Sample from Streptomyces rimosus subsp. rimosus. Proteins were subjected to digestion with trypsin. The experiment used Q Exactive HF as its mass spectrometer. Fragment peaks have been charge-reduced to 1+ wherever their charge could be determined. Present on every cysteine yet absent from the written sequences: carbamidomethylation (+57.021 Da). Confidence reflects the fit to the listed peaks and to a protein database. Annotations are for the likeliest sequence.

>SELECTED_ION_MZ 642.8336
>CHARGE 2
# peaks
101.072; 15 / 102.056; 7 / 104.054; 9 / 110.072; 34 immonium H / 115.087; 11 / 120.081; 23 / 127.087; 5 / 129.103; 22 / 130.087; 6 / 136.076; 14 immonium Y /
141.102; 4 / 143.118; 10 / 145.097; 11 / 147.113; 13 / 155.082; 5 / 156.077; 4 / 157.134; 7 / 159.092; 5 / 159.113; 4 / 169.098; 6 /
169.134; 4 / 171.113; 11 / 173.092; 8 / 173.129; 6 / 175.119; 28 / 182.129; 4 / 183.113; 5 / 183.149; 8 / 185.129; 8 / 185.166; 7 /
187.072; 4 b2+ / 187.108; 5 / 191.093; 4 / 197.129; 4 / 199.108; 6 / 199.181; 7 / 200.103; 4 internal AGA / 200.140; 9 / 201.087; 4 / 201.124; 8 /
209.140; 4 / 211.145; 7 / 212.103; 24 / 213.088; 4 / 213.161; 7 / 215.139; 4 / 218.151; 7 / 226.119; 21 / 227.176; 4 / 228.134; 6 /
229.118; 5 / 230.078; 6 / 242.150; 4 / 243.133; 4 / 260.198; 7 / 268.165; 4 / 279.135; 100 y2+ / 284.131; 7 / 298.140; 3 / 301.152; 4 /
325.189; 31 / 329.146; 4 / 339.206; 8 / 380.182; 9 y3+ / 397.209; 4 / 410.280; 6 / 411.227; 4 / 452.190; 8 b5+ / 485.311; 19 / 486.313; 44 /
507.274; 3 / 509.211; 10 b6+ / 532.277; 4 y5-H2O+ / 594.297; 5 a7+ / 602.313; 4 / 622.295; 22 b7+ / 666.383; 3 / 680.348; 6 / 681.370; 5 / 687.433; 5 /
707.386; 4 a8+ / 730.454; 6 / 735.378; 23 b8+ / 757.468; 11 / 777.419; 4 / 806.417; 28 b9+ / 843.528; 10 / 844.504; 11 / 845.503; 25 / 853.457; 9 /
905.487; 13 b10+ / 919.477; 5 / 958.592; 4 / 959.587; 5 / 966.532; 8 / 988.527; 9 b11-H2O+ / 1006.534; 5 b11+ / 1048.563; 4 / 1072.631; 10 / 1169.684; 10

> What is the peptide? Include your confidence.
DAGAHGLLAVTPY (firm, 99%)

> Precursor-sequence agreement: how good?
Calc. m/z 642.8328, error +1.3 ppm.

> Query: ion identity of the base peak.
Identity of m/z 279.135: y2+ - the last 2 residues (PY), charge 1+.

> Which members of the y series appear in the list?
y2 and y3.